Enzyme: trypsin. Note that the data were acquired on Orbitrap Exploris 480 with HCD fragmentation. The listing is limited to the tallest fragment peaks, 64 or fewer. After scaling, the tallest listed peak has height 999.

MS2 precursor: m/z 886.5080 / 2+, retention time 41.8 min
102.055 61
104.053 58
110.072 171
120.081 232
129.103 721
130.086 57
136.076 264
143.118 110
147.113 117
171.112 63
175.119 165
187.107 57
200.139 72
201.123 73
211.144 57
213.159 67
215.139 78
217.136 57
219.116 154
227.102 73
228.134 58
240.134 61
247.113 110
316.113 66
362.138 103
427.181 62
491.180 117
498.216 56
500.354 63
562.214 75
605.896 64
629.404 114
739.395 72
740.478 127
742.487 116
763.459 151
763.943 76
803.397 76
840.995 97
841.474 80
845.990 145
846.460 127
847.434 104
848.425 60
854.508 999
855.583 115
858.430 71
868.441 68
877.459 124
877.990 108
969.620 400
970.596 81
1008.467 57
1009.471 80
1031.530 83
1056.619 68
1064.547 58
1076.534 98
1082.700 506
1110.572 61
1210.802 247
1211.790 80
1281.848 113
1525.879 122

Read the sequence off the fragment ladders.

Converting the precursor at m/z 886.5080 (2+) to neutral mass gives 1771.001 Da.

y series (read from the C-terminus; start 19.018, water plus a proton):
y1 175.119: +156.101 = R
y? 500.354: +325.235 = residues not identified by this step
y? 629.404: +129.050 = E
y? 742.487: +113.083 = L/I
y? 855.583: +113.096 = L/I
y? 969.620: +114.037 = N
y? 1082.700: +113.080 = L/I
y? 1210.802: +128.102 = K
y? 1281.848: +71.046 = A
MH+ minus the last y ion: 490.16 = residues not identified by this step

b ladder (N-terminus first), start = proton (1.007):
b2 247.113: +246.106 = possibly M(+15.99) + V
b3 362.138: +115.025 = D
b4 491.180: +129.042 = E
b5 562.214: +71.034 = A
b7 803.397: +241.183 = possibly K + L/I

Partial sequence: (246.106 Da)DEAKLNLLE(325.235 Da)R. L = Leu or Ile.

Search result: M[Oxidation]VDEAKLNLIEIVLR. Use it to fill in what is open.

246.106 Da is M[Oxidation]V, whose residues add up to 246.104.
325.235 Da is IVL, whose residues add up to 325.237.
The whole peptide comes to 1770.991 Da, against 1771.001 measured.

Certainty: 0.99
Assignments: 102.06: imm E | 104.05: imm M | 175.12: y1 | 219.12: a2 | 247.11: b2 | 316.11: int. DEA | 362.14: b3 | 491.18: b4 | 500.35: y4 | 562.21: b5 | 605.90: y10++ | 629.40: y5 | 742.49: y6 | 763.46: y13++ | 803.40: b7 | 854.51: precursor-CH4SO++ | 855.58: y7 | 877.99: precursor-NH3++ | 969.62: y8 | 1082.70: y9 | 1210.80: y10 | 1281.85: y11 | 1525.88: y13